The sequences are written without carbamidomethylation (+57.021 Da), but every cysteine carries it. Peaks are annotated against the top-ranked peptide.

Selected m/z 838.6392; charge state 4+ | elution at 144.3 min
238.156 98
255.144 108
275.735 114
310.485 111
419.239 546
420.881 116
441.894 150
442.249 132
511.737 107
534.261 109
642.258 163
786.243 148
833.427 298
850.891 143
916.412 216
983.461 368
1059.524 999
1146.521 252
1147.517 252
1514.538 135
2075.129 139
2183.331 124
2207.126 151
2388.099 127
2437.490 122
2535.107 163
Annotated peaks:
- y3 +FPR, 419.24
- y4 +D, 534.26
- y6 +WL, 833.43
- y8 +PE, 1059.52
- y14++, 850.89
- y15++ +M, 916.41
- b10, 983.46
- b11 +Y, 1146.52
- y2-NH3, 255.14
- b11 isotope, 1147.52
Sequences that fit:
* LLTHSMGGEGYLNFMGNEFGHPEWLDFPR: 90%
Mods: none | Precursor error: -0.0 ppm | Explained intensity: 61% | Source protein: 1,4-alpha-glucan branching enzyme (GBE1, A0A671V463) | Location: 510-538 | Species: Sparus aurata | Observed mass: 3350.528 Da

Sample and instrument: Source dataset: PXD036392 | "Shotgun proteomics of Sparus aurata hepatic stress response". Taxon: Sparus aurata. Experimental condition: material: liver; trial: overcrowding; time: 54 days. Enzymatic digestion was performed using trypsin. Acquisition was done on Q Exactive.